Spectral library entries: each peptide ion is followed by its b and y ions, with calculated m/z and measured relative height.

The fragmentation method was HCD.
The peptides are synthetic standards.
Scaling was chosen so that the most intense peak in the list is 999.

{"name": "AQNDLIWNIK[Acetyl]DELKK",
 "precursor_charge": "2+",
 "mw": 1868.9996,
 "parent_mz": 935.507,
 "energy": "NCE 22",
 "ions": [[147.113, 40, "y(1)"], [200.103, 60, "b(2)"], [275.208, 40, "y(2)"], [388.292, 50, "y(3)"], [429.173, 120, "b(4)"], [517.334, 160, "y(4)"], [542.257, 220, "b(5)"], [632.361, 50, "y(5)"], [655.341, 300, "b(6)"], [721.424, 60, "y(11)++"], [802.467, 170, "y(6)"], [835.959, 430, "y(13)++"], [841.420, 140, "b(7)"], [1029.594, 310, "y(8)"], [1068.547, 70, "b(9)"], [1215.673, 999, "y(9)"], [1328.757, 270, "y(10)"], [1353.680, 60, "b(11)"], [1441.841, 110, "y(11)"], [1670.911, 50, "y(13)"]]}

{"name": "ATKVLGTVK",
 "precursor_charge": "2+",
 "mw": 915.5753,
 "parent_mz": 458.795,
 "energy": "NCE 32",
 "ions": [[147.113, 290, "y(1)"], [173.092, 150, "b(2)"], [246.181, 150, "y(2)"], [301.187, 60, "b(3)"], [347.229, 50, "y(3)"], [372.753, 360, "y(7)++"], [400.255, 150, "b(4)"], [404.250, 240, "y(4)"], [423.276, 280, "y(8)++"], [513.340, 50, "b(5)"], [517.334, 679, "y(5)"], [616.403, 999, "y(6)"], [671.409, 50, "b(7)"], [744.498, 440, "y(7)"], [845.545, 60, "y(8)"]]}

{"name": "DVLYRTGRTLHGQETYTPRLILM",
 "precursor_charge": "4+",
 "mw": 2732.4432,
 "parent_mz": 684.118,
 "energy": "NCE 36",
 "ions": [[150.058, 969, "y(1)"], [215.103, 121, "b(2)"], [263.142, 303, "y(2)"], [328.187, 40, "b(3)"], [371.736, 10, "y(6)++"], [438.242, 71, "b(11)+++"], [457.249, 81, "b(12)+++"], [481.264, 30, "b(8)++"], [499.936, 333, "b(13)+++"], [531.788, 30, "b(9)++"], [542.950, 373, "b(14)+++"], [576.632, 222, "b(15)+++"], [588.330, 101, "b(10)++"], [618.836, 61, "y(10)++"], [630.987, 10, "b(16)+++"], [645.412, 20, "y(5)"], [647.351, 20, "b(5)"], [656.860, 394, "b(11)++"], [685.370, 323, "b(12)++"], [742.464, 787, "y(6)"], [748.399, 50, "b(6)"], [749.054, 666, "b(19)+++"], [749.400, 999, "b(13)++"], [786.749, 494, "b(20)+++"], [805.420, 61, "b(7)"], [813.921, 333, "b(14)++"], [824.443, 757, "b(21)+++"], [840.457, 30, "y(21)+++"], [843.512, 282, "y(7)"], [862.138, 343, "b(22)+++"], [864.445, 212, "b(15)++"], [945.977, 71, "b(16)++"], [996.500, 40, "b(17)++"], [1006.575, 192, "y(8)"], [1107.623, 81, "y(9)"], [1236.666, 30, "y(10)"]]}

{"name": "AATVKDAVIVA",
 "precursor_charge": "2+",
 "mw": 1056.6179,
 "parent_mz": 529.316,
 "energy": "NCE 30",
 "ions": [[143.081, 30, "b(2)"], [189.123, 659, "y(2)"], [244.129, 50, "b(3)"], [302.207, 20, "y(3)"], [343.198, 50, "b(4)"], [378.716, 40, "b(8)++"], [435.258, 30, "b(9)++"], [471.293, 40, "b(5)"], [586.320, 50, "b(6)"], [657.357, 140, "b(7)"], [715.435, 20, "y(7)"], [756.425, 909, "b(8)"], [869.509, 999, "b(9)"], [968.578, 10, "b(10)"]]}

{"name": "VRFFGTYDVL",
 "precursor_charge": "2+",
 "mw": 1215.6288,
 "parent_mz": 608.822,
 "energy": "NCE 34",
 "ions": [[132.102, 120, "y(1)"], [231.170, 70, "y(2)"], [256.177, 30, "b(2)"], [403.245, 10, "b(3)"], [493.740, 20, "b(8)++"], [550.314, 60, "b(4)"], [607.335, 50, "b(5)"], [708.383, 180, "b(6)"], [871.446, 60, "b(7)"], [986.473, 999, "b(8)"], [1085.542, 60, "b(9)"]]}